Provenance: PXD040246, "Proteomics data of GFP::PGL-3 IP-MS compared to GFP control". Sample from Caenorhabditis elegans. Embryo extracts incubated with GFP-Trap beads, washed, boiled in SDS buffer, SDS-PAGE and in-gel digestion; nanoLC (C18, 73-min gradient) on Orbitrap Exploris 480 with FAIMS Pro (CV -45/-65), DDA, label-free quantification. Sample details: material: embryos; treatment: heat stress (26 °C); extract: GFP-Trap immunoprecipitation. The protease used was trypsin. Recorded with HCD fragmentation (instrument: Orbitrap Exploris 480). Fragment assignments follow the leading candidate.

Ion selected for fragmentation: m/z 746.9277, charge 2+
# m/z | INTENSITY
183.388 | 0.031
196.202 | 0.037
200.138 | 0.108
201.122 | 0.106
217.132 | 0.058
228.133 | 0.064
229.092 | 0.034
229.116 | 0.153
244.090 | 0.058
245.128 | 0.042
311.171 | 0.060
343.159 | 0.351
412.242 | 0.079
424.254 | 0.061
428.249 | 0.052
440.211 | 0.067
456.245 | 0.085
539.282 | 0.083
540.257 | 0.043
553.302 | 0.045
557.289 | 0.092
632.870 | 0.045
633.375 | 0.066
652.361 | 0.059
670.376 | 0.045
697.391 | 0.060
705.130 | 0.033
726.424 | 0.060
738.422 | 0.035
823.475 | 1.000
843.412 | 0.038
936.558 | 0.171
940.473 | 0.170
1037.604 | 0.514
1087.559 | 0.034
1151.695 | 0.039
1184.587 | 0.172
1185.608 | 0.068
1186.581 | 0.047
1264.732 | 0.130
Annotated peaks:
| m/z | ion |
|---|---|
| 726.424 | y6 |
| 823.475 | y7 |
| 412.242 | y7(2+) |
| 936.558 | y8 |
| 1037.604 | y9 |
| 1264.732 | y11 |
| 632.870 | y11(2+) |
| 697.391 | y12(2+) |
| 229.116 | b2 |
| 343.159 | b3 |
| 456.245 | b4 |
| 557.289 | b5 |
| 670.376 | b6 |
| 539.282 | b5-18 |
| 652.361 | b6-18 |
| 201.122 | a2 |
| 428.249 | a4 |
| 200.138 | int. NI-28 |
| 228.133 | int. NI |
| 244.090 | int. EN |
| 633.375 | y11(2+) M+1 |
Possible sequences:
1. VENITLPHTLLSR 99%
PTMs: none
Formula: C66H113N19O20
Monoisotopic mass: 1491.8409 Da
Precursor mass error: -0.1 ppm
Bond coverage: 7 of 12
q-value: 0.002
Protein match: DNA replication licensing factor mcm-4 (mcm-4, Q95XQ8)
Residues: 590-602
Organism: Caenorhabditis elegans
Specificity: one end was not made by the enzyme
Order not shown by the fragments: H8-R13